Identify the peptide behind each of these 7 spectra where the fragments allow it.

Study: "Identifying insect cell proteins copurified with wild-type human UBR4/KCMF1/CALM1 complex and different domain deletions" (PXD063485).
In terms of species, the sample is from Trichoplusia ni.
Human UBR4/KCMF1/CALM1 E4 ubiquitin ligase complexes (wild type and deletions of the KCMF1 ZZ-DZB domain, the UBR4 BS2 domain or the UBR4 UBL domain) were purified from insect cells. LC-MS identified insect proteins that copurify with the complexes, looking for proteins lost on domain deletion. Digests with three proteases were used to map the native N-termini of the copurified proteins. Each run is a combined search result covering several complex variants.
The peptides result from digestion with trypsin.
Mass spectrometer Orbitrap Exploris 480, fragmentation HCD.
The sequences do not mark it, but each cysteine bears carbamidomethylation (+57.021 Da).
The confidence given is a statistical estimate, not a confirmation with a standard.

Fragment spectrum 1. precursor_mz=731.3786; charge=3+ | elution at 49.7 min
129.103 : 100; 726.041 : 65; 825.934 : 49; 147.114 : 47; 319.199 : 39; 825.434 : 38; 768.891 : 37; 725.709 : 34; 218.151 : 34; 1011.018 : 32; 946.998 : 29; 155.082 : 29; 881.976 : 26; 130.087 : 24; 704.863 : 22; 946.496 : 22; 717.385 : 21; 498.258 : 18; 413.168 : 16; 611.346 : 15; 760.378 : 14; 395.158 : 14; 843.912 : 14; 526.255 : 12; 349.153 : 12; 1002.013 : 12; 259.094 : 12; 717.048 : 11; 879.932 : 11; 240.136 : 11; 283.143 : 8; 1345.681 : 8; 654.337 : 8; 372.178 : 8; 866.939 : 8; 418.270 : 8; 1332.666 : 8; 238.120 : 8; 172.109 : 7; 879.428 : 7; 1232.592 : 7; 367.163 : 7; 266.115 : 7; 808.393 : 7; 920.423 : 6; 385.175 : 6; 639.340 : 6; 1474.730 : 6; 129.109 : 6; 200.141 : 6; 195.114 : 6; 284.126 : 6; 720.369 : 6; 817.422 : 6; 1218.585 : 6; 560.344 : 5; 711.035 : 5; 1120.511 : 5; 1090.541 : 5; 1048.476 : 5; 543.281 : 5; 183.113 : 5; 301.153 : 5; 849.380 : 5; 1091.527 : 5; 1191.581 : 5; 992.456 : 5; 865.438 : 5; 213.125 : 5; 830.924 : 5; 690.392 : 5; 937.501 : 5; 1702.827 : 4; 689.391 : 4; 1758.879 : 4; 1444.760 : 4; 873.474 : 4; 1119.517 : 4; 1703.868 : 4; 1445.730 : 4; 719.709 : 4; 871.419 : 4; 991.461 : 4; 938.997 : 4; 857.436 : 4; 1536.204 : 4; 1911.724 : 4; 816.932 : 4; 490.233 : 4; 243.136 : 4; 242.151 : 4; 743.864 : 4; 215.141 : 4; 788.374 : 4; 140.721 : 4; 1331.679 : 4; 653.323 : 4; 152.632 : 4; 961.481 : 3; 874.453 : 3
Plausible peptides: {"[Carbamyl]-KEELLQTFAREDEAAVTAK": "likely", "K[Carbamyl]EELLQTFAREDEAAVTAK": "unlikely"}
Localization is not certain.
Taxon: Trichoplusia ni | Measured neutral mass: 2191.114 Da
Annotation for the leading candidate:
129.103  y1-H2O+
130.087  y1-NH3+
147.114  y1+
172.109  b1+
200.141  y2-H2O+
215.141  internal EL-CO
218.151  y2+
242.151  internal LQ
243.136  internal EL
259.094  internal EE
283.143  b2-H2O+
284.126  b2-NH3+
301.153  b2+
319.199  y3+
372.178  internal EEL
413.168  b3-NH3+
418.270  y4+
526.255  b4-NH3+
543.281  b4+
560.344  y6+
639.340  b5-NH3+
654.337  y12++
689.391  y7+
704.863  y13++
725.709  p-NH3+++
726.041  p-NH3+++ M+1
743.864  b12-NH3++
760.378  y14-NH3++
768.891  y14++
808.393  b13-NH3++
825.434  y15++
825.934  y15++ M+1
843.912  b14-NH3++
879.428  b15-NH3++
879.932  b15-NH3++ M+1
881.976  y16++
937.501  y17-H2O++
946.496  y17++
946.998  y17++ M+1
1002.013  y18-H2O++
1011.018  y18++

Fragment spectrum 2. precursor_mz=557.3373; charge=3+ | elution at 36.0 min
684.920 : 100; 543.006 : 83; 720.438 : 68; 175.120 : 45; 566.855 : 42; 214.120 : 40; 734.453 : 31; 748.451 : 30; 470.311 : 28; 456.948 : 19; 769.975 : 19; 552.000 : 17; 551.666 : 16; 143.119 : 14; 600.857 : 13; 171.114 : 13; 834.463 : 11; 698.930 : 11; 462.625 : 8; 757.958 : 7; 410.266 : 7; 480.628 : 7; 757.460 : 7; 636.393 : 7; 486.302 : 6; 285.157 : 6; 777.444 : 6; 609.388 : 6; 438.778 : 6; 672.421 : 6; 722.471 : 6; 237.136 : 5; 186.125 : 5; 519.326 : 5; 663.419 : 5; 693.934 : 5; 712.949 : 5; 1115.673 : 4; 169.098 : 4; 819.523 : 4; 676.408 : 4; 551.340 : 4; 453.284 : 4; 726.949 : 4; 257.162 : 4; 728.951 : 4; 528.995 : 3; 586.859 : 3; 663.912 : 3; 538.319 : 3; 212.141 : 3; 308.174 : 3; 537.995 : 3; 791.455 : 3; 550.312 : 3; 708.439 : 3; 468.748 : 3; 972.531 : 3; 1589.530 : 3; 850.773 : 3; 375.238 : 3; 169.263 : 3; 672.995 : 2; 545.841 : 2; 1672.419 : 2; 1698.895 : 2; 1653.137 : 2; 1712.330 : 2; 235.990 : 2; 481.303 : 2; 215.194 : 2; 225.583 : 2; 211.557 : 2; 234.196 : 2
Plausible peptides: {"[Carbamyl]-AVAPRPAAGPLRPVVR": "unlikely"}
Measured neutral mass: 1668.990 Da
Annotation:
143.119  internal VA-CO
169.098  internal AP
171.114  internal VA
175.120  y1+
186.125  a2+
214.120  b2+
257.162  a3+
285.157  b3+
410.266  y7-NH3++
438.778  y8-NH3++
453.284  y4-NH3+
462.625  y13+++
470.311  y4+
486.302  y14+++
519.326  y15+++
538.319  b5+
550.312  internal PRPAAG
551.340  p-H2O+++
551.666  p-NH3+++
552.000  p-NH3+++ M+1
566.855  y11++
600.857  b12++
609.388  y5-NH3+
636.393  y12-NH3++
684.920  y13-NH3++
720.438  y14-NH3++
722.471  y6-NH3+
728.951  y14++
748.451  b15++
769.975  y15-NH3++
777.444  b8+
819.523  y7-NH3+
834.463  b9+
1115.673  y11-NH3+

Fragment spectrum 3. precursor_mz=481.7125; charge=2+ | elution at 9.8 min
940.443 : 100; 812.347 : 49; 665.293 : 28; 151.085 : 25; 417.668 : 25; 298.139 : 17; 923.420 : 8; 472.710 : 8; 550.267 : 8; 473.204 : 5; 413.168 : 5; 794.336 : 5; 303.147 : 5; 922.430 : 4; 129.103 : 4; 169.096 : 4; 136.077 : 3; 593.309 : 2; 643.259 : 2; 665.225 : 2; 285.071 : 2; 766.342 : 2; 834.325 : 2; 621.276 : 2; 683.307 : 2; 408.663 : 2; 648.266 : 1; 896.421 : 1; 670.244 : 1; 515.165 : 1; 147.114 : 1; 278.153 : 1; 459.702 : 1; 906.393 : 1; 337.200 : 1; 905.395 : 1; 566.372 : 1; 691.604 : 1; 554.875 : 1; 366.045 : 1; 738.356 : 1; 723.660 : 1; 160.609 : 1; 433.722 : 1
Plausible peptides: {"YRTEDEK and a sodium ion in place of a proton (+21.982 Da), position not fixed by the fragments": "probable"}
Measured neutral mass: 961.410 Da
Annotation:
129.103  y1-H2O+
136.077  immonium Y
147.114  y1+
298.139  y2+
303.147  b2-NH3+
408.663  b6++
413.168  y3+
472.710  p-H2O++
473.204  p-NH3++
550.267  b4+
643.259  y5+
648.266  b5-NH3+
665.293  b5+

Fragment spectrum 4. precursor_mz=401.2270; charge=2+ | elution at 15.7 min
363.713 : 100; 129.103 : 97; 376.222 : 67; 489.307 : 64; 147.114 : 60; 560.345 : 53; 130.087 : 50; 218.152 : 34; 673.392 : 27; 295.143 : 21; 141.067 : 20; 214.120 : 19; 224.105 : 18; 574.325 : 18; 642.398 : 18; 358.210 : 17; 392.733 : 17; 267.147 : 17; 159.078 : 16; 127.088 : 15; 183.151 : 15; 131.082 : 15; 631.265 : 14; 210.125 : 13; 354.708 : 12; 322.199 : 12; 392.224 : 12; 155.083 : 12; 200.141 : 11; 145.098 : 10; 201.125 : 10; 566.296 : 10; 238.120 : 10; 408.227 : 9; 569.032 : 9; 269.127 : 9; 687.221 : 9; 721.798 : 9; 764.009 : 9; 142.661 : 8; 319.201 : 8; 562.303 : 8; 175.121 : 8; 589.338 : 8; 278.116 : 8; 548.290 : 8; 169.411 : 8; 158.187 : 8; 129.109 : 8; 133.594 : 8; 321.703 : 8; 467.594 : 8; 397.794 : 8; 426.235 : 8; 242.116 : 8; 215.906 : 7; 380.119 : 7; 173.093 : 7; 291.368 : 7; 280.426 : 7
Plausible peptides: {"GTT[Dehydrated]AIGTAK": "likely", "GT[Dehydrated]TAIGTAK": "unlikely"}
Localization is not certain.
Taxon: Trichoplusia ni | Measured neutral mass: 800.439 Da
Annotation for the leading candidate:
127.088  internal T[Dehydrated]A-CO
129.103  y1-H2O+
130.087  y1-NH3+
131.082  a2+
141.067  b2-H2O+
145.098  internal TA-CO
147.114  y1+
155.083  internal T[Dehydrated]A
159.078  b2+
173.093  internal TA
200.141  y2-H2O+
201.125  y2-NH3+
214.120  a3+
218.152  y2+
224.105  b3-H2O+
242.116  b3+
295.143  b4-H2O+
319.201  y3+
358.210  y4-H2O+
363.713  y8-H2O++
376.222  y4+
392.224  p-H2O++
408.227  b5-H2O+
426.235  b5+
489.307  y5+
560.345  y6+
566.296  b7-H2O+

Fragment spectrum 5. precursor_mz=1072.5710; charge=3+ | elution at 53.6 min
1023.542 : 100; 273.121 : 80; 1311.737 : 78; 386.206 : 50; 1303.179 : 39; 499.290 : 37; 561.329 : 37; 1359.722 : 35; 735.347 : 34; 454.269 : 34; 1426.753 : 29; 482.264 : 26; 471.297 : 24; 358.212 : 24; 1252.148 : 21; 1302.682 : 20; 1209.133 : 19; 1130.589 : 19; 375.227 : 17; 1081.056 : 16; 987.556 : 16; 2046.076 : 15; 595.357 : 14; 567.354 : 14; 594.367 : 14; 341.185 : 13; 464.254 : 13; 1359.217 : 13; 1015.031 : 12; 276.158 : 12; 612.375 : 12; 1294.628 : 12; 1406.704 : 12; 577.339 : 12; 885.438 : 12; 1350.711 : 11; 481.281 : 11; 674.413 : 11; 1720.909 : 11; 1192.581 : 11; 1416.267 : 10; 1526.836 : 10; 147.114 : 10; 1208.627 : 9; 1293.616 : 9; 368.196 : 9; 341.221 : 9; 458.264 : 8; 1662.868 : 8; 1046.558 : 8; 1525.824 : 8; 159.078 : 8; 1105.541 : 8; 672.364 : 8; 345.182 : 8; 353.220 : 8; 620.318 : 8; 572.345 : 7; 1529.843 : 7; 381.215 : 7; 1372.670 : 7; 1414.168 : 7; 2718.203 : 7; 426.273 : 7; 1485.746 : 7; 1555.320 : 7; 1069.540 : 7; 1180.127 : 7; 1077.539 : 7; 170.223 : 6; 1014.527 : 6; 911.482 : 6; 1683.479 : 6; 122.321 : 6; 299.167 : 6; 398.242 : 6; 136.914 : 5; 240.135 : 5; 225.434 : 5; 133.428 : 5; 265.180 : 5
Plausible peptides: {"TGNLLLTSGVVDPQTGHVDPNLGQQISVVEK": "confident"}
PTMs: none | Monoisotopic mass: 3214.6834 Da | Share of listed intensity explained: 69% | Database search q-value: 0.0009 | Taxon: Trichoplusia ni | Measured neutral mass: 3214.691 Da | Stretches of unproven order: T1-G2, P13-H17, P20-L22, G23-Q25, S27-V28
Annotation:
147.114  y1+
159.078  b2+
273.121  b3+
276.158  y2+
341.221  internal NLL
345.182  internal TSGV
358.212  a4+
368.196  b4-H2O+
375.227  y3+
386.206  b4+
398.242  internal GNLL
471.297  a5+
481.281  b5-H2O+
482.264  b5-NH3+
499.290  b5+
561.329  y5+
594.367  b6-H2O+
612.375  b6+
620.318  internal PQTGHV
674.413  y6+
987.556  y9+
1014.527  y19-H2O++
1015.031  y19-NH3++
1023.542  y19++
1081.056  y20++
1130.589  y21++
1180.127  y22++
1208.627  y23++
1209.133  y23++ M+1
1252.148  y24++
1302.682  y25++
1303.179  y25++ M+1
1311.737  y12+
1350.711  y26-NH3++
1359.217  y26++
1359.722  y26++ M+1
1426.753  y13+
1525.824  y14+
1526.836  y14+ M+1
2046.076  y19+

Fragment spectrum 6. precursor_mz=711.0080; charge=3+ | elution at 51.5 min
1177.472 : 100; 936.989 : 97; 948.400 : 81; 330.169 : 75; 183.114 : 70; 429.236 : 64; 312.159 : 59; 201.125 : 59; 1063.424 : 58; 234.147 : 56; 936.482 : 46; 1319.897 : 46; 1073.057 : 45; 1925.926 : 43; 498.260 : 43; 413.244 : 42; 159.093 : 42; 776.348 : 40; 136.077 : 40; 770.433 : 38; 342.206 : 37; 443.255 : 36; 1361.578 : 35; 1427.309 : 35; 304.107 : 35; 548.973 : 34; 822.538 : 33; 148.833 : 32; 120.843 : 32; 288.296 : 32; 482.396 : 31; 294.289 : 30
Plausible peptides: {"VTEVLIDAINN[Deamidated]GDYDTYSK": "confident"}
PTMs: deamidation on N11 | Monoisotopic mass: 2130.0005 Da | Share of listed intensity explained: 60% | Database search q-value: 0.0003 | Taxon: Trichoplusia ni | Measured neutral mass: 2130.002 Da | Stretches of unproven order: V1-T2, L5-D7, A8-I9, G12-D13, Y14-D15, T16-Y17, S18-K19
Annotation:
136.077  immonium Y
183.114  b2-H2O+
201.125  b2+
234.147  y2+
312.159  b3-H2O+
330.169  b3+
342.206  internal EVL
413.244  internal LIDA
429.236  b4+
443.255  internal TEVL
498.260  y4+
770.433  b7+
776.348  y6+
948.400  y8+
1063.424  y9+
1177.472  y10+
1361.578  y12+

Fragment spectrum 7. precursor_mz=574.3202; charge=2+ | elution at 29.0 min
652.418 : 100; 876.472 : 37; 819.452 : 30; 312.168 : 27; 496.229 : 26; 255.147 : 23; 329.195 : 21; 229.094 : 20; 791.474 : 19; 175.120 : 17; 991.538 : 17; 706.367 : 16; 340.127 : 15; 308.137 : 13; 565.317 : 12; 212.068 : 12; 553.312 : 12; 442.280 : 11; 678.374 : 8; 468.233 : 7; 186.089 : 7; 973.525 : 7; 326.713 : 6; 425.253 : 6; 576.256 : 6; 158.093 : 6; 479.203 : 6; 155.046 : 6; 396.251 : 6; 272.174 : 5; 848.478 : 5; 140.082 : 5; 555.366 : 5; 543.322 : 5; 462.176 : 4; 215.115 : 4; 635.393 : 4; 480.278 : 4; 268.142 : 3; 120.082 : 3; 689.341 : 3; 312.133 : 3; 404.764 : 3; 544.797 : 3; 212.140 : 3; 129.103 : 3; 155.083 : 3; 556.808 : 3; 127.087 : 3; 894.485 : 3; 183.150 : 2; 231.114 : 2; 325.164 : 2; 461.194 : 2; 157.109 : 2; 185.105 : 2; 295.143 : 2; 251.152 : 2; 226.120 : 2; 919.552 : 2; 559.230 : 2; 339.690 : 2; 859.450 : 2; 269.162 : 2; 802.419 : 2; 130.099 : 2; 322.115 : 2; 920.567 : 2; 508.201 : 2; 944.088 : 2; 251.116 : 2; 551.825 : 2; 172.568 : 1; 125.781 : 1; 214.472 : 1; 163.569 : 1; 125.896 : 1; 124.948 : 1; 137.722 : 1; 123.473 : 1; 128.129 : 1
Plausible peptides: {"GN[Ammonia-loss]GQRPLLGPR": "likely", "GNGQ[Ammonia-loss]RPLLGPR": "unlikely"}
Localization is not certain.
Measured neutral mass: 1146.626 Da
Annotation for the leading candidate:
127.087  internal GP-CO
155.046  b2+
155.083  internal GP
157.109  y1-H2O+
158.093  y1-NH3+
175.120  y1+
186.089  internal GQ
212.068  b3+
255.147  y2-NH3+
272.174  y2+
312.133  a4+
312.168  y3-NH3+
322.115  b4-H2O+
326.713  y6++
329.195  y3+
340.127  b4+
396.251  y7-NH3++
404.764  y7++
425.253  y4-NH3+
442.280  y4+
468.233  a5+
479.203  b5-NH3+
496.229  b5+
555.366  y5+
565.317  p-H2O++
576.256  b6-NH3+
635.393  y6-NH3+
652.418  y6+
678.374  a7+
689.341  b7-NH3+
706.367  b7+
802.419  b8-NH3+
819.452  b8+
848.478  a9+
859.450  b9-NH3+
876.472  b9+
919.552  y8-NH3+
973.525  b10+